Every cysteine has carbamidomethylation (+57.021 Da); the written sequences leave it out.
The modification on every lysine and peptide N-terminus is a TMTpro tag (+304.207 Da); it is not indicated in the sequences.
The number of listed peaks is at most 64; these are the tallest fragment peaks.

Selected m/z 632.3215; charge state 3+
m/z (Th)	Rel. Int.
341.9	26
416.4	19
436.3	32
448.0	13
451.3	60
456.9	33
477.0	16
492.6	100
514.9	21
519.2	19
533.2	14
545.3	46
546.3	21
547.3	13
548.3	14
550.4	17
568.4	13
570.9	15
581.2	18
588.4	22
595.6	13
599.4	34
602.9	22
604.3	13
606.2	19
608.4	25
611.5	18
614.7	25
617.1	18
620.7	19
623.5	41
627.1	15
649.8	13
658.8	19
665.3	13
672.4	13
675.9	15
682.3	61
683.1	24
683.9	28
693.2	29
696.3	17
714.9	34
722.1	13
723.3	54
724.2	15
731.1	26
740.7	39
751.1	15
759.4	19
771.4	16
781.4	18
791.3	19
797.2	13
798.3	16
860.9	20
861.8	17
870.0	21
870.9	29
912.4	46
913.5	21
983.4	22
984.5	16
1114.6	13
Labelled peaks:
545.3	y4
682.3	y5
781.4	y6
456.9	y7^2+
436.3	b1
696.3	b3
1114.6	b7
675.9	b9^2+
740.7	b10^2+
860.9	b12^2+
665.3	y5-NH3
492.6	y8^2+ or b6^2+
912.4	y7 or b5
983.4	b6 or y8
546.3	y4 13C
Best hit: MPYTDAMVHEIQR (0.99)
Modifications: only the fixed ones
Elemental formula: C76[13C]7H132N20[15N]2O24S2
Mass error: +1.3 ppm
Backbone bonds with an ion: 8 of 12
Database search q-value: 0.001
Protein match: Cytochrome P450 2C55 (Cyp2c55, Q9D816)
Protein positions: 345-357
Organism: Mus musculus
Measured neutral mass: 1893.943 Da

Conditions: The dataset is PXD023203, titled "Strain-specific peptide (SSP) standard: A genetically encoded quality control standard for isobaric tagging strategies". organism=Mus musculus. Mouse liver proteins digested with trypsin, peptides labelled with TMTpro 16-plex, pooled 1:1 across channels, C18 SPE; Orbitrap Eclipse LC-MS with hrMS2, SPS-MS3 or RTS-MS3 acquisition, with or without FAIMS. Sample details: material: liver; mixed channels: liver from 8 mouse strains (129S1/SvImJ, A/J, C57BL/6J, CAST/EiJ, NOD/ShiLtJ, NZO/HlLtJ, PWK/PhJ, WSB/EiJ). The protein sample was treated with trypsin for digestion. Instrument: Orbitrap Eclipse, CID. Fragments were measured at unit resolution, so match them within 0.5 m/z.